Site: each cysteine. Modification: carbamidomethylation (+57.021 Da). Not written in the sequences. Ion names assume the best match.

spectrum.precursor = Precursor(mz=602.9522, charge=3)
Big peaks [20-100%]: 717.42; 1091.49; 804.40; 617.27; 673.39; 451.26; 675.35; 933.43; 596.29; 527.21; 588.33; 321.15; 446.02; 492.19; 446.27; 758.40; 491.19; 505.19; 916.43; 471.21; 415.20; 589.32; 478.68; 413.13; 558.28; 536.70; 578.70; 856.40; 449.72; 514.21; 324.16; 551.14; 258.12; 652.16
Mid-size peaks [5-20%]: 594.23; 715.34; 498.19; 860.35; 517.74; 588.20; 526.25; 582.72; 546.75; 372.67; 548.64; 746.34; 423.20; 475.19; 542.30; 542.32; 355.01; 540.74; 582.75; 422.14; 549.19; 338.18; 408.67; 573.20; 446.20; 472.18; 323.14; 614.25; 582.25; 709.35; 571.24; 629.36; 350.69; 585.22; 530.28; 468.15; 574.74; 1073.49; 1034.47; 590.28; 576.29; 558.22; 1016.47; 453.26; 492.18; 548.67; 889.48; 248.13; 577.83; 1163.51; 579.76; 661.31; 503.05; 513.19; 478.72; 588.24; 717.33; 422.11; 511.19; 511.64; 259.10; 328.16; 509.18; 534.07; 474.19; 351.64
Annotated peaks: 321.15 [y2-NH3], 323.14 [b3], 338.18 [y2], 423.20 [internal QFF], 451.26 [y3], 517.74 [y8^2+], 588.33 [y4], 617.27 [b5], 675.35 [y5], 804.40 [y6], 856.40 [b8-H2O], 933.43 [y7], 1016.47 [y8-H2O], 1034.47 [y8], 1073.49 [y9-H2O], 1091.49 [y9]
Likeliest peptide: GHQFFVGTEESHIYR
How sure: secure, 99%
Mods: none; Theoretical neutral mass: 1805.8485 Da; Precursor error: -7.6 ppm; Cleavages seen: 10 of 14; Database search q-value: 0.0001; Observed mass: 1805.835 Da; Termini: one end was not made by the enzyme; Stretches of unproven order: G1-Q3, Y14-R15

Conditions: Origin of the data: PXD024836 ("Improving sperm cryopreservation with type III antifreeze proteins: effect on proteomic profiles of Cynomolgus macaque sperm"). The sample: organism: Macaca fascicularis; material: sperm. The protease here was trypsin. The instrument in this experiment was timsTOF Pro.